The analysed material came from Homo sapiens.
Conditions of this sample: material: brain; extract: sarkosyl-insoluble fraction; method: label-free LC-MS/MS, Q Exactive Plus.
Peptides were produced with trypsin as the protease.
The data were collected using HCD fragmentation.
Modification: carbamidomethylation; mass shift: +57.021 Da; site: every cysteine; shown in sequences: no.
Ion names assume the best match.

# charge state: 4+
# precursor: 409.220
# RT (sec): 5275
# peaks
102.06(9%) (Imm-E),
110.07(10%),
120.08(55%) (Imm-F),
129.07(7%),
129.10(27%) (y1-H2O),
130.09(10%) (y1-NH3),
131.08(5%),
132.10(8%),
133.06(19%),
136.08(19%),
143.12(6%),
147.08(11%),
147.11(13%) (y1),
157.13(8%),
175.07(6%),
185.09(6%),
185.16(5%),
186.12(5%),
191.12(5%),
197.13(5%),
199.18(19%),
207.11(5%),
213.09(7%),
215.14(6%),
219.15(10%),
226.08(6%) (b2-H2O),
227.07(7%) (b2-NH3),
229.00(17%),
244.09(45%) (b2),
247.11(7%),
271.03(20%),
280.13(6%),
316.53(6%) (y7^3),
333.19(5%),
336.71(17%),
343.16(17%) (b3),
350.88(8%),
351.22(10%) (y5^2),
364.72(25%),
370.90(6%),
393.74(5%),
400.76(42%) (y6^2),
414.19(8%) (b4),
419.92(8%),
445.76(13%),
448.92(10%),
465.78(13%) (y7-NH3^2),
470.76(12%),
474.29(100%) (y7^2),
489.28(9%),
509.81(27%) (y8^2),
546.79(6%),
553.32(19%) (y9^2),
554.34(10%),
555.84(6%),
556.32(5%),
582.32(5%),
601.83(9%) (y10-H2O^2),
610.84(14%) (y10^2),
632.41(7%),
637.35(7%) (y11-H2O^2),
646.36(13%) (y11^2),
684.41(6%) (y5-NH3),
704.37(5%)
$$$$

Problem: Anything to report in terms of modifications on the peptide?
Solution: Yes, the following: deamidation on N5.

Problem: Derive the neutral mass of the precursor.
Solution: M = (m/z − 1.00728) × 4 = 1632.851 Da.

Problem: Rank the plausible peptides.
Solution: DQVAN[Deamidated]SAFVERLRK - 99%